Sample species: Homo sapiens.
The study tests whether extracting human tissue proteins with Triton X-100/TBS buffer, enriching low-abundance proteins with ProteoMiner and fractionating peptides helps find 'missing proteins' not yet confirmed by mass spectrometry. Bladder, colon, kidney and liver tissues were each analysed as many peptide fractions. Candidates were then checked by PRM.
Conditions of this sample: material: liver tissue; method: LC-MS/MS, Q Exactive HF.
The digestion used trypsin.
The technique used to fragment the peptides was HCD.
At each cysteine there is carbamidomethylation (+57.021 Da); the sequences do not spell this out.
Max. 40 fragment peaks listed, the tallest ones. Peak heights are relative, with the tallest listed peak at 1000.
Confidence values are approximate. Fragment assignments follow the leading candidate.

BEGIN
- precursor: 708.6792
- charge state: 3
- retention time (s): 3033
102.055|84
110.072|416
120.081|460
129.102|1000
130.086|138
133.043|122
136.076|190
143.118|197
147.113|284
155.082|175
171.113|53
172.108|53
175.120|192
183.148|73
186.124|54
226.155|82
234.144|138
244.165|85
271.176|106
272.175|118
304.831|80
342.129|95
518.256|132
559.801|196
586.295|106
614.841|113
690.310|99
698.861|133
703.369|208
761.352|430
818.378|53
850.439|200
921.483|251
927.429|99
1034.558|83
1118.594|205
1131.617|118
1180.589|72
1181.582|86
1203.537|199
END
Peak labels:
| m/z | ion |
|---|---|
| 147.113 | y1 +K |
| 518.256 | y5 |
| 703.369 | y7 +GK |
| 850.439 | y8 +F |
| 921.483 | y9 +A |
| 1180.589 | y11 +CV |
| 761.352 | y14^2+ +PED |
| 818.378 | y15^2+ +N |
| 927.429 | y17^2+ +FA |
| 172.108 | b1 +(carb)-K |
| 271.176 | b2 +V |
| 1203.537 | b10 |
| 129.102 | y1-18 |
| 130.086 | y1-17 |
| 586.295 | b5-17 |
| 143.118 | internal-VA-28 |
| 171.113 | internal-VA |
| 186.124 | internal-GK |
| 342.129 | internal-PED |
| 102.055 | imm E |
| 120.081 | imm F |
| 133.043 | imm C(cam) |
| 1181.582 | y11 M+1 |
Putative IDs:
#1 (carb)-KVFANPEDCVAFGKGENAK: secure
Mods: carbamylation on the N-terminus
Formula: C92H142N26O30S
Intensity explained: 64%
Protein match: Microsomal glutathione S-transferase 1 (MGST1, P10620)
Protein positions: 42-60
Observed mass: 2123.016 Da
Order not shown by the fragments: F3-A4, P6-D8, C9-V10, G13-K14, G15-A18